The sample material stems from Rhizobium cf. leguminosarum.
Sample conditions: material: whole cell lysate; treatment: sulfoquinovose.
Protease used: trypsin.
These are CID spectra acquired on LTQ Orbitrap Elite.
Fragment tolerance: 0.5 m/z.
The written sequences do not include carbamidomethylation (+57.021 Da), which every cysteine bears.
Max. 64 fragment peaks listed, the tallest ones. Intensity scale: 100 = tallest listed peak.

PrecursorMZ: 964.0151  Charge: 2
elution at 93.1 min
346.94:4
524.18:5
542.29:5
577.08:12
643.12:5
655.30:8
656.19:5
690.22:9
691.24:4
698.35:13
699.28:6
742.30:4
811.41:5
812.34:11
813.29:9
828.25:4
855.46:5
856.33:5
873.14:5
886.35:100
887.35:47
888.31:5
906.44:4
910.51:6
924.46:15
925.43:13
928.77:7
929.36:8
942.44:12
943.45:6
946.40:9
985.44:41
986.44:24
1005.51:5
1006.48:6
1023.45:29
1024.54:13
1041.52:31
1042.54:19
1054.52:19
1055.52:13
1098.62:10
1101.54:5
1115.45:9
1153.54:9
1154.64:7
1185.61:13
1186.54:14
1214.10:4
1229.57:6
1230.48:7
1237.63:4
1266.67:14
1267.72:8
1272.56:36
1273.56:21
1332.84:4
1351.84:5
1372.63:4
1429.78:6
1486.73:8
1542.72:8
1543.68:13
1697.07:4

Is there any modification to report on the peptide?
No.

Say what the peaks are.
y5 (577.08) | y6 +L (690.22) | y8 +PV (886.35) | y9 +V (985.44) | y10 +I (1098.62) | y11 +S (1185.61) | y12 +S (1272.56) | y16 (1542.72) | b8 (655.30) | b9 +S (742.30) | b11 +SI (942.44) | b12 +V (1041.52) | b14 +PV (1237.63) | b10-H2O (811.41) | b10-NH3 (812.34) | b11-H2O (924.46) | b12-H2O (1023.45) | b15-H2O (1332.84) | y6 isotope (691.24) | y8 isotope (887.35) | b11 isotope (943.45) | y9 isotope (986.44) | b12-H2O isotope (1024.54) | b12 isotope (1042.54) | y12 isotope (1273.56)

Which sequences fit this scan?
ISAIGGGVSSIVPVLDDDGR, 90%